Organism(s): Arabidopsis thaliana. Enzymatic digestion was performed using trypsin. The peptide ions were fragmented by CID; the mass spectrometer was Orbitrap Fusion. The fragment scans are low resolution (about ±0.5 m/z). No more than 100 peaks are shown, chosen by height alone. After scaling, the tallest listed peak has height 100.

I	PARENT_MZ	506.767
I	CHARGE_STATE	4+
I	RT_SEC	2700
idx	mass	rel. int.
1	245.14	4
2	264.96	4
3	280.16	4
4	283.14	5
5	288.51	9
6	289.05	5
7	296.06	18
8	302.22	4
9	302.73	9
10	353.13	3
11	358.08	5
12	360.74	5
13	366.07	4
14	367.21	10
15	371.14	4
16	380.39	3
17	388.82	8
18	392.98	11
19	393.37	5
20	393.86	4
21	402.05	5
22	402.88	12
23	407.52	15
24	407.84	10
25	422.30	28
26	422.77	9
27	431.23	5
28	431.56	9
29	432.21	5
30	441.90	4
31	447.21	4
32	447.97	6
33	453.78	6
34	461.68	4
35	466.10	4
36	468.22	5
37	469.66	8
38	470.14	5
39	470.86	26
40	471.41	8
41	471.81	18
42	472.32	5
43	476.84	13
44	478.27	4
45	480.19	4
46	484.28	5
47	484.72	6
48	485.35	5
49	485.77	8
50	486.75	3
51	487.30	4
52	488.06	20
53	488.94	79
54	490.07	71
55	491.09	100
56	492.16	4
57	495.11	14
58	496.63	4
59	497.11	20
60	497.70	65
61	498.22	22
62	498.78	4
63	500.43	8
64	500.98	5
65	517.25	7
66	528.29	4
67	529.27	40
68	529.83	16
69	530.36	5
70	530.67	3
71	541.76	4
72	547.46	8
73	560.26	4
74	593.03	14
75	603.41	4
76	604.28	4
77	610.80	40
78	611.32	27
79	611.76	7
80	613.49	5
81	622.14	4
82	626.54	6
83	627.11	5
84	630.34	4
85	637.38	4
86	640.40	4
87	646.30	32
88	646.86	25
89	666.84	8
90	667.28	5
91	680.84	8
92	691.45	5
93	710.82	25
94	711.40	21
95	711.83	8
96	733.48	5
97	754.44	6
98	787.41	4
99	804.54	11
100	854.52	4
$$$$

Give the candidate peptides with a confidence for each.
FKQISEAYDVLSDPQKR
Confidence: 99%

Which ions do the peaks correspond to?
302.73,b5++
367.21,b6++
402.88,b7++
407.84,y10+++
422.30,y7++
431.23,y3
517.25,b4
528.29,y4
529.27,y9++
604.28,b5
610.80,y10++
646.30,y11++
710.82,y12++
733.48,b6
804.54,b7

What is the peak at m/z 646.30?
m/z 646.30 corresponds to y11++, i.e. the last 11 residues (AYDVLSDPQKR), charge 2+.

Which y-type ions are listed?
y3, y4, y7, y9, y10, y11 and y12.